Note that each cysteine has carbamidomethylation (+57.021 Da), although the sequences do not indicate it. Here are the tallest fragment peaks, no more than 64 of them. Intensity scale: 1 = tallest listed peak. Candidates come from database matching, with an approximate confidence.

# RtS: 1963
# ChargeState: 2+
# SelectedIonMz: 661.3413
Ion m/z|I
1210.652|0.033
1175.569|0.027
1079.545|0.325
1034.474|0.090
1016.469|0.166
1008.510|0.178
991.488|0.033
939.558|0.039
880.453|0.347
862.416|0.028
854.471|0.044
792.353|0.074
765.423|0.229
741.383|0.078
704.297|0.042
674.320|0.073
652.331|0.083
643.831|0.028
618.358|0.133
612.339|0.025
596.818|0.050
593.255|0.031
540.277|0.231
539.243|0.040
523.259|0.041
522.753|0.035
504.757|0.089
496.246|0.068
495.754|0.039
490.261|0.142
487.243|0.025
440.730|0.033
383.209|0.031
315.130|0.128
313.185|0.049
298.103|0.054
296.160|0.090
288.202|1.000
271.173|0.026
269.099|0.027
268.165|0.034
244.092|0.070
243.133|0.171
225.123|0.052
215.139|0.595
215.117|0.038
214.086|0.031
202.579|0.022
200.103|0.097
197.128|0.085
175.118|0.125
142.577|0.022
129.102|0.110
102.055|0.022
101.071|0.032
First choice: EIAQDFKSDLR 0.99
Error: +0.5 ppm; From protein: Histone H3 (ASPBRDRAFT_53699, A0A1L9UPN5); Location: 74-84; Species: Aspergillus brasiliensis; Measured neutral mass: 1320.668 Da
Annotation: 288.202 y2; 215.139 a2; 880.453 y7; 1079.545 y9; 540.277 y9²⁺; 765.423 y6; 1008.510 y8; 243.133 b2; 1016.469 b9-H2O; 490.261 y4; 618.358 y5; 315.130 int AQD; 175.118 y1; 200.103 int AQ; 296.160 b3-H2O; 1034.474 b9; 504.757 y8²⁺; 652.331 p-H2O²⁺; 244.092 int QD; 496.246 y8-NH3²⁺; 225.123 b2-H2O; 596.818 y10²⁺; 313.185 int IAQ; 539.243 b5-H2O; 495.754 y8-H2O²⁺; 440.730 y7²⁺; 991.488 y8-NH3; 101.071 Q immonium; 271.173 y2-NH3; 102.055 a1

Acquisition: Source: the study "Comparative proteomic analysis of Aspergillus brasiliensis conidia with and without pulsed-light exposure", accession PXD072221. Sample source (organism): Aspergillus brasiliensis CBS 101740. The sample: strain: CBS 101740; material: conidia; treatment: pulsed light; dose: 1.24 J/cm2. Proteolysis was carried out with trypsin. Instrument: Q Exactive HF.